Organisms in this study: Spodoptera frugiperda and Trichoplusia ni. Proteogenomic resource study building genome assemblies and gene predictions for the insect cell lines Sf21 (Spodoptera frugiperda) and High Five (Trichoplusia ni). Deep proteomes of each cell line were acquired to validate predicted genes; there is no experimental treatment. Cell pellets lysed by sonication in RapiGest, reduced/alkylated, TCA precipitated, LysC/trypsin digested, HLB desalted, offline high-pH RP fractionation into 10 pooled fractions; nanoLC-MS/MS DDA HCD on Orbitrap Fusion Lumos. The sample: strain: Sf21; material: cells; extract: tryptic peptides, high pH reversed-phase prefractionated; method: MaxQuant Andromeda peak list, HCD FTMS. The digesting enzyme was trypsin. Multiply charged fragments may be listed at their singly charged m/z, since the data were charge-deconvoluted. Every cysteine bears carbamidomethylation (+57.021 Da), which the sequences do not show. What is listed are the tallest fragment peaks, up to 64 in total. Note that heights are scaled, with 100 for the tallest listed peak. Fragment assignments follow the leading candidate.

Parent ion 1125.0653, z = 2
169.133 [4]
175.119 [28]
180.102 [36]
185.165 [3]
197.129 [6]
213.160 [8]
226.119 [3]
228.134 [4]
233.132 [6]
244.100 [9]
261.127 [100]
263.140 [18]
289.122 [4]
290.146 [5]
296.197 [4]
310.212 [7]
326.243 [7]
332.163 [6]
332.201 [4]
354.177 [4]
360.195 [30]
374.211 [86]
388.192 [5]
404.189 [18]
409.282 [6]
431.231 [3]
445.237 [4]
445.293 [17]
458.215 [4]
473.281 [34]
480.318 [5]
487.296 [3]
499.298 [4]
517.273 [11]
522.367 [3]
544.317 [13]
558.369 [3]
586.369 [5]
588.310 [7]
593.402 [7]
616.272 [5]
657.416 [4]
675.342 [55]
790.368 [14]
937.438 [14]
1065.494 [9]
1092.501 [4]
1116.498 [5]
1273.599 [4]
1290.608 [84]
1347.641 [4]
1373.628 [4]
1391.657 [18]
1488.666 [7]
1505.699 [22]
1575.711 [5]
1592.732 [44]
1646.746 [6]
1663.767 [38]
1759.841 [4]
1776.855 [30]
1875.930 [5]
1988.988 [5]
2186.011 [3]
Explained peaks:
175.119 y1
185.165 int LV-CO
197.129 b2-CH4SO
213.160 int LV
226.119 int PQ
228.134 int IN
233.132 a2
261.127 b2
290.146 y2
310.212 b3-CH4SO
326.243 int LVL
354.177 int PQQ
360.195 int M(+15.99)LV
374.211 b3
404.189 y3
409.282 b4-CH4SO
473.281 b4
517.273 y4
522.367 b5-CH4SO
558.369 a5
586.369 b5
588.310 y5
593.402 b6-CH4SO
616.272 int PQQFD
675.342 y6
790.368 y7
937.438 y8
1065.494 y9
1290.608 y11
1391.657 y12
1488.666 y13-NH3
1505.699 y13
1575.711 y14-NH3
1592.732 y14
1646.746 y15-NH3
1663.767 y15
1759.841 y16-NH3
1776.855 y16
1875.930 y17
Top hit: IM(+15.99)LVLASNTPQQFDSAINDR
Assignment confidence: secure
Calculated mass: 2248.1158 Da; Error: +0.1 ppm; Precursor neutral mass: 2248.116 Da; Residues the ladder does not order: I1-M2, P10-Q11